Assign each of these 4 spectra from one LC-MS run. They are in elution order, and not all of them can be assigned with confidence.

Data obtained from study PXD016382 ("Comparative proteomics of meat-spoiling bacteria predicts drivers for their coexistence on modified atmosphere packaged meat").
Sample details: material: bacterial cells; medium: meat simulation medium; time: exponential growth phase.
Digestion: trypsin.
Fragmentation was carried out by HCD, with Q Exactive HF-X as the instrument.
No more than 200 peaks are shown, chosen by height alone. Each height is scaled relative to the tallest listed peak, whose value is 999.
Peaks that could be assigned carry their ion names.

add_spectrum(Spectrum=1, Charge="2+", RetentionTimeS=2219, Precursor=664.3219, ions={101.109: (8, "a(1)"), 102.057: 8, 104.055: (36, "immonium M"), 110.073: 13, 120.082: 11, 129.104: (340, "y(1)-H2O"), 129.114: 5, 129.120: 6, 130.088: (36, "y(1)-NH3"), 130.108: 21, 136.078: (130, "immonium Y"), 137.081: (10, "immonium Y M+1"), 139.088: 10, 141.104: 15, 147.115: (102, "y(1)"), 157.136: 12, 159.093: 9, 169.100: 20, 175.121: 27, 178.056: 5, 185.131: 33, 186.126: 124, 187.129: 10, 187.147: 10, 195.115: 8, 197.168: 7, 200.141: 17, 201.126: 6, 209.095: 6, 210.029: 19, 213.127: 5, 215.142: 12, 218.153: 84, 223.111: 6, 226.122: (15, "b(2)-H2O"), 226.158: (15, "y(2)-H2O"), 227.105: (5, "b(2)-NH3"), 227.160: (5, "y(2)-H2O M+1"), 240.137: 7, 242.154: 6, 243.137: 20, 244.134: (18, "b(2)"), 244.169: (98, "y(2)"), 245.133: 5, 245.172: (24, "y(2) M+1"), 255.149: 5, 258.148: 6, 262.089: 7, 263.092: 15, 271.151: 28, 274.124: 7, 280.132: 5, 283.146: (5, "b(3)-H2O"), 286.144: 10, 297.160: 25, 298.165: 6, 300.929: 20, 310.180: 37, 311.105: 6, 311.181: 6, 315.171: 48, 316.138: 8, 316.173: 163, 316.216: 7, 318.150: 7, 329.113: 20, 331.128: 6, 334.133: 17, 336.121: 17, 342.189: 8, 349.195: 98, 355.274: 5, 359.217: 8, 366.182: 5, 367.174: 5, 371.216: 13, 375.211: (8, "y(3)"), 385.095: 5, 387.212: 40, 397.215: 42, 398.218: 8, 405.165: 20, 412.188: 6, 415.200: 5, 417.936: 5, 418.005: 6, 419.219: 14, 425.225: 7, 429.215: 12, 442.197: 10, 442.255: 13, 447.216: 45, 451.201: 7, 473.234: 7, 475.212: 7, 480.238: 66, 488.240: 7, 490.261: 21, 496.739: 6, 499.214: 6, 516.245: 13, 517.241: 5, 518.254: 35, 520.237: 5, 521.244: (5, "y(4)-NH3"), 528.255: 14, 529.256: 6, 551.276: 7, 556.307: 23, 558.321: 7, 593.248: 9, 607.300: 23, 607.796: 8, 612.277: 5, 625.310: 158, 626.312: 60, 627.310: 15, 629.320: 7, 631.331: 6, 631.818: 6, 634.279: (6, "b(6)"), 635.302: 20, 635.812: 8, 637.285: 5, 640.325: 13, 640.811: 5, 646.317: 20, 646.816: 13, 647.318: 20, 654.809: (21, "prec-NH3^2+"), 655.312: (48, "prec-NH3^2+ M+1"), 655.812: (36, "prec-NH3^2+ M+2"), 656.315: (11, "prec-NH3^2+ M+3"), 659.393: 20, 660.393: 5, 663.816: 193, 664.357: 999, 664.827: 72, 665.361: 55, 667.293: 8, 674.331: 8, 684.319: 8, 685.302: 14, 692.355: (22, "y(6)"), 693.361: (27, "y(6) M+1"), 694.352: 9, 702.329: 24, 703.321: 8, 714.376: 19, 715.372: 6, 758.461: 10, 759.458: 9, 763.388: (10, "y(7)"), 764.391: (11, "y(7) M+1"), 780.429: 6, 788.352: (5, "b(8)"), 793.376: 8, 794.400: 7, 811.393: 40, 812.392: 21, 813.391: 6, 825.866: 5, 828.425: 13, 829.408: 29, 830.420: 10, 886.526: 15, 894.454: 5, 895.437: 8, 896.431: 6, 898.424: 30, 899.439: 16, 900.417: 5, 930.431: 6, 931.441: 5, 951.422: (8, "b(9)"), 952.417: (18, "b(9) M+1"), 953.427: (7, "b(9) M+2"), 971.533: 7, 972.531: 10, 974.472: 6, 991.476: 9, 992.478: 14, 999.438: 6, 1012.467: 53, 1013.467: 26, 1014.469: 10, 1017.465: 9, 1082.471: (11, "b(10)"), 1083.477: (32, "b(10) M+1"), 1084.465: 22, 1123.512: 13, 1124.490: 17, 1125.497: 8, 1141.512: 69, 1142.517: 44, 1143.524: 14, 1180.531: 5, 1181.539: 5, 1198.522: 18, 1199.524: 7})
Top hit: KDGMMAPGYMPK isolated at M+2
Assignment confidence: likely, 75%
Other possibilities: other - long shot, 25%

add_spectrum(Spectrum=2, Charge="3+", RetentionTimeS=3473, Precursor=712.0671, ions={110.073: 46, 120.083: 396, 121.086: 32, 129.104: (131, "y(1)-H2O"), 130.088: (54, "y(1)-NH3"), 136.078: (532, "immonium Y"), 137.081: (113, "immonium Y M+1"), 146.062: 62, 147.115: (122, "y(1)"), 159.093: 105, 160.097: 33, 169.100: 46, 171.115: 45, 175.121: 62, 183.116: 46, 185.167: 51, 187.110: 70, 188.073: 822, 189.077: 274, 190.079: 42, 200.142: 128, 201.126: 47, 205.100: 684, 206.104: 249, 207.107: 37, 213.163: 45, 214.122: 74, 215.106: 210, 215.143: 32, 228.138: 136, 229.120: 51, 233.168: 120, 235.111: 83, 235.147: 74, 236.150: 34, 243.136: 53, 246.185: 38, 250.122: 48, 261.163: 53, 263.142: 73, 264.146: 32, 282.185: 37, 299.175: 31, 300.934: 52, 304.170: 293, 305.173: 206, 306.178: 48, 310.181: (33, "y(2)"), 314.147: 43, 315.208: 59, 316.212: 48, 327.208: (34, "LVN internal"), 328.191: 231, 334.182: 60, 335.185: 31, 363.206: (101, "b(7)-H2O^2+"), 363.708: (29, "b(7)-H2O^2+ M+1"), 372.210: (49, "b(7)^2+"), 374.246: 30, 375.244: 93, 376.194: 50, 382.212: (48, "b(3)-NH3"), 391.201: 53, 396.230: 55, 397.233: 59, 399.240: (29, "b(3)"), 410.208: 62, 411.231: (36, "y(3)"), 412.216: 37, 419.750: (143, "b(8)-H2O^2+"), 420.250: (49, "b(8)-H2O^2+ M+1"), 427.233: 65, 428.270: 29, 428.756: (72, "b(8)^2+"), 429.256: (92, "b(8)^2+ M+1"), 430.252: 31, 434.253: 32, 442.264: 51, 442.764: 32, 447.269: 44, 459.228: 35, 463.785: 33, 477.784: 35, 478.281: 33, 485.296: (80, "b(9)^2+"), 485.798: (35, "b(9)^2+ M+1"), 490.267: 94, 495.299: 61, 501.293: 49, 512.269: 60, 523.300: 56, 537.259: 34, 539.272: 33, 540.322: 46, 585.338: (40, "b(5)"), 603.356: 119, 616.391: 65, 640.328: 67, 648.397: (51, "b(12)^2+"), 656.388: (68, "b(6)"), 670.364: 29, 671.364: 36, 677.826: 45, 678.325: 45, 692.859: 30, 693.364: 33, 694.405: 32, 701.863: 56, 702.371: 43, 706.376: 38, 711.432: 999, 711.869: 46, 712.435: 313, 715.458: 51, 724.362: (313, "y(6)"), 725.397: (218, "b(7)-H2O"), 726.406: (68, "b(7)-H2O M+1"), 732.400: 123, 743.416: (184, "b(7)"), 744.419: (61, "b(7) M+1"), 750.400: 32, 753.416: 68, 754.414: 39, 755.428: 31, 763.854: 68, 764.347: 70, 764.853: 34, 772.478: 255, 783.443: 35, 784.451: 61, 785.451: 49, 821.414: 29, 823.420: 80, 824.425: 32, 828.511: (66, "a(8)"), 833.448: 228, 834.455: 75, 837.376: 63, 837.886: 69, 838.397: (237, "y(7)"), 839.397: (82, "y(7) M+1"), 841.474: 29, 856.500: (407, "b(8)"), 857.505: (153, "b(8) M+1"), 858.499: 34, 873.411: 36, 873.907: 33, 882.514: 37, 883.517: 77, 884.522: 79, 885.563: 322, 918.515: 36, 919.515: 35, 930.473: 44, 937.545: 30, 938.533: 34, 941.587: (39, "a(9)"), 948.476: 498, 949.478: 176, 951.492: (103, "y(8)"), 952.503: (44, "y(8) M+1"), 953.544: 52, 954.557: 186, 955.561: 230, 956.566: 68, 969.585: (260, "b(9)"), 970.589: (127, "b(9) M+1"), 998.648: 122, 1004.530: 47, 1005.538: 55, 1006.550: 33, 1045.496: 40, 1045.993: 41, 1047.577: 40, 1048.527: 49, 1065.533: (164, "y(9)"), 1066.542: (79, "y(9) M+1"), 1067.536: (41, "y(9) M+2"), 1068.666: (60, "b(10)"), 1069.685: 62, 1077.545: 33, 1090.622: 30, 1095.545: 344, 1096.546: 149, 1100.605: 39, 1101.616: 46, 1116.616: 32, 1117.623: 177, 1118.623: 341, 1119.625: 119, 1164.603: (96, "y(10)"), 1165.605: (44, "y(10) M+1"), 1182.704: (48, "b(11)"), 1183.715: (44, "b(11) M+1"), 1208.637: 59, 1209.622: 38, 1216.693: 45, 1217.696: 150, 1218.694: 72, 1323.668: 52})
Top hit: RIESVASLLVNLNPDTTYK isolated at M+1
Assignment confidence: near certain, 99%
Other possibilities: none in contention
PTMs: none
Formula: C94H157N25O31
Theoretical neutral mass: 2132.1477 Da

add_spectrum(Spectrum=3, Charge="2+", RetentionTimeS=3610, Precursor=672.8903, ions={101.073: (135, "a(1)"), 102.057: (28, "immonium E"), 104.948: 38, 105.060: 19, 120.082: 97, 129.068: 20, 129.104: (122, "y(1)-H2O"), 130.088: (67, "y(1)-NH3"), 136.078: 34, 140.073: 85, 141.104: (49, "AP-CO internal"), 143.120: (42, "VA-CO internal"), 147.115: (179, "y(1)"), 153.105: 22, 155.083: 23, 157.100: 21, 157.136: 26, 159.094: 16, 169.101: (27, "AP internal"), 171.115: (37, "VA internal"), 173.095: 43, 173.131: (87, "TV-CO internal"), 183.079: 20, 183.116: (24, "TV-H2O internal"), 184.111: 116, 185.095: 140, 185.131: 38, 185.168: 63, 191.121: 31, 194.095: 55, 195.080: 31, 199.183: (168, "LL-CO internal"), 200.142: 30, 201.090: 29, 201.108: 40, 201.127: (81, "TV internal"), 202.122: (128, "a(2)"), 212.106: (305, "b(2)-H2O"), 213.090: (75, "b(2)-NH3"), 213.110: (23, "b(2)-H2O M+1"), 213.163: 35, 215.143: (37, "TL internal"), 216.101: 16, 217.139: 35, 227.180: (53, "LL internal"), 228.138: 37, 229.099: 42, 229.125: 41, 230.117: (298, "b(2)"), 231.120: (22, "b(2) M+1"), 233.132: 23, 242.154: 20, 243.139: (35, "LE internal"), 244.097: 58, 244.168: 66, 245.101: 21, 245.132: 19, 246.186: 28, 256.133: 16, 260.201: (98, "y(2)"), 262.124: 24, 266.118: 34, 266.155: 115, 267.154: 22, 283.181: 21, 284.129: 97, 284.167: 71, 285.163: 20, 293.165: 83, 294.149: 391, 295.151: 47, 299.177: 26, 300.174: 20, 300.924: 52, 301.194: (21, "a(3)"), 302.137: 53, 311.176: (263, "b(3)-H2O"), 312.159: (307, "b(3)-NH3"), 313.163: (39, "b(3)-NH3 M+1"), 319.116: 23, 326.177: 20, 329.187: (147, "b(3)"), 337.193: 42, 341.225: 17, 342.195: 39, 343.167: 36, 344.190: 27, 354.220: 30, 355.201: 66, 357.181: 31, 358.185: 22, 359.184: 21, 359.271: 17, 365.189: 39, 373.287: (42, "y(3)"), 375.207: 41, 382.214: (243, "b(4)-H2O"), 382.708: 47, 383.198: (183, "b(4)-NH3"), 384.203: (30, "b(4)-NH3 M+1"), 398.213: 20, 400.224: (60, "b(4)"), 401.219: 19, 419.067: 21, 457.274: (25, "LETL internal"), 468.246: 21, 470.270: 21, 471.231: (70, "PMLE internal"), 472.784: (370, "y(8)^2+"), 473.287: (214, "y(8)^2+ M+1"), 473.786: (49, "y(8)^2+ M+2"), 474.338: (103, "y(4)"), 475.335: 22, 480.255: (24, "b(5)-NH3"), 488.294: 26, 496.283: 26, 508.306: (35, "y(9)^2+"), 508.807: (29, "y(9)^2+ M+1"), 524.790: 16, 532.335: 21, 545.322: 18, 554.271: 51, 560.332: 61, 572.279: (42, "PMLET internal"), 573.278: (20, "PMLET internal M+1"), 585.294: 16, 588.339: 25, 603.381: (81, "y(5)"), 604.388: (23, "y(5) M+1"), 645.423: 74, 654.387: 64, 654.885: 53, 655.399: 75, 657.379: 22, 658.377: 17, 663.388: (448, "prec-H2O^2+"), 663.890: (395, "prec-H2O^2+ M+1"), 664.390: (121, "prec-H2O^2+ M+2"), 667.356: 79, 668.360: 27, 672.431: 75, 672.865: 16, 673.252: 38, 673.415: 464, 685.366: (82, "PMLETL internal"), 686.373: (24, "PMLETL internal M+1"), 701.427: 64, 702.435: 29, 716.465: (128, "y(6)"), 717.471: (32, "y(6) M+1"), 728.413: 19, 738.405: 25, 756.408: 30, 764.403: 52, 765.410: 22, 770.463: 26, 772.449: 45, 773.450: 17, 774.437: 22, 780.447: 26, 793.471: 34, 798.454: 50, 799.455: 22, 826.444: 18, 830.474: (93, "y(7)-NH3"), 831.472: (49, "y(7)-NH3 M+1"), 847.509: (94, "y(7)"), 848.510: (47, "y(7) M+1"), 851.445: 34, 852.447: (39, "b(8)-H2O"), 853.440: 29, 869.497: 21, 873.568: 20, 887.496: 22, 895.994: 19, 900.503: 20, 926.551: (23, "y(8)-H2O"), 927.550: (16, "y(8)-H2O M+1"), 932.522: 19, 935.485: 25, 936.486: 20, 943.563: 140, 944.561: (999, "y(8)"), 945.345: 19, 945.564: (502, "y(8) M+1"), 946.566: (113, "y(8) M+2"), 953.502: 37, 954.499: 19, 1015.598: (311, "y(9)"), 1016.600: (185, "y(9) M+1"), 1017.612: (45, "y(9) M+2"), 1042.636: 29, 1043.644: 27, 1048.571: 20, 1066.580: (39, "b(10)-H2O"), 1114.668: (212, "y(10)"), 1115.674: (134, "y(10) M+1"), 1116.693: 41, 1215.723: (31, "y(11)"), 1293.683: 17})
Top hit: QTVAPMLETLLK isolated at M+1
Assignment confidence: very likely, 90%
Other possibilities: none in contention
PTMs: none
Formula: C60H106N14O18S
Theoretical neutral mass: 1342.7530 Da

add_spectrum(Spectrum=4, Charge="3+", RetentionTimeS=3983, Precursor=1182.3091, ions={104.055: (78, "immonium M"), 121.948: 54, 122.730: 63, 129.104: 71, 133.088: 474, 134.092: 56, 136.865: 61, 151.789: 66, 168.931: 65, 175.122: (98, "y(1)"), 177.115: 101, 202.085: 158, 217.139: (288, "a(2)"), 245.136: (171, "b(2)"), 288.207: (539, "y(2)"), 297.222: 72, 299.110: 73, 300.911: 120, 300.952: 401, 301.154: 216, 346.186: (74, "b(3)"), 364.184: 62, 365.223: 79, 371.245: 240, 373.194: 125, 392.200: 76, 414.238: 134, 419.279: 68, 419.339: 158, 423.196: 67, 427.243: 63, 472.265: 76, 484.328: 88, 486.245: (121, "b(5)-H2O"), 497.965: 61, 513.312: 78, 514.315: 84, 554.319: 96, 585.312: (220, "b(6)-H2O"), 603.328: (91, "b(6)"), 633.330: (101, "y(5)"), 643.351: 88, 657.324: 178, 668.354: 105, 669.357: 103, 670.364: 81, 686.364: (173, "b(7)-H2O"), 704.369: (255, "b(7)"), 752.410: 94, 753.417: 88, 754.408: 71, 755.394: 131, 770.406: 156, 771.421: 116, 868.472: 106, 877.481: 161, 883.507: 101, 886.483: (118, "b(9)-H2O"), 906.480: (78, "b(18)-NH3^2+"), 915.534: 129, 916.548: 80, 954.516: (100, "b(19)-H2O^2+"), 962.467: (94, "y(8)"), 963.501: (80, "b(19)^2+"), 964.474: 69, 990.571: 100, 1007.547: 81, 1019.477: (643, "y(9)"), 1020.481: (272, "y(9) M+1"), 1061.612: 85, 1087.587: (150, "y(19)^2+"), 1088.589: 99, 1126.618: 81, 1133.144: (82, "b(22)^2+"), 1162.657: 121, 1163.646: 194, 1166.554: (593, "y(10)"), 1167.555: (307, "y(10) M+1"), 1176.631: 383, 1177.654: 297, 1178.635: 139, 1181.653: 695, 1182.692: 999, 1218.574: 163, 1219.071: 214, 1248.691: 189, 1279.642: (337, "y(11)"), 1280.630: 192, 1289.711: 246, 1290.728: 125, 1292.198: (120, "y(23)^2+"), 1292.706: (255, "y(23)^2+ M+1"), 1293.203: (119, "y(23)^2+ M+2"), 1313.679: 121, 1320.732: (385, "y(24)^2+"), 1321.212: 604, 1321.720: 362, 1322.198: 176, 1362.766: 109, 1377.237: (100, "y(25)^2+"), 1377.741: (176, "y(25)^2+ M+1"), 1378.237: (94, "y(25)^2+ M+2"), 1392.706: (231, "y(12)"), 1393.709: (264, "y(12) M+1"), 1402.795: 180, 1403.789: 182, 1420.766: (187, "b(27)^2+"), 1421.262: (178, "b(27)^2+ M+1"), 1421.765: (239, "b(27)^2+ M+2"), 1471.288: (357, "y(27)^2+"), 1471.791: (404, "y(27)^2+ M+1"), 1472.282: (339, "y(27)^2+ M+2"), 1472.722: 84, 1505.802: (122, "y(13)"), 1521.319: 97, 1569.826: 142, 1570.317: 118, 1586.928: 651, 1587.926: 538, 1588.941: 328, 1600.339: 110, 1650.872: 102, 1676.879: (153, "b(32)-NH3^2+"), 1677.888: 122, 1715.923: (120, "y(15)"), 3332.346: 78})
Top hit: MLTGTVTSIGPQAISQKDPIIILFGEEATEDIR isolated at M+1
Assignment confidence: near certain, 99%
Other possibilities: none in contention
PTMs: none
Formula: C156H259N39O52S
Theoretical neutral mass: 3542.8542 Da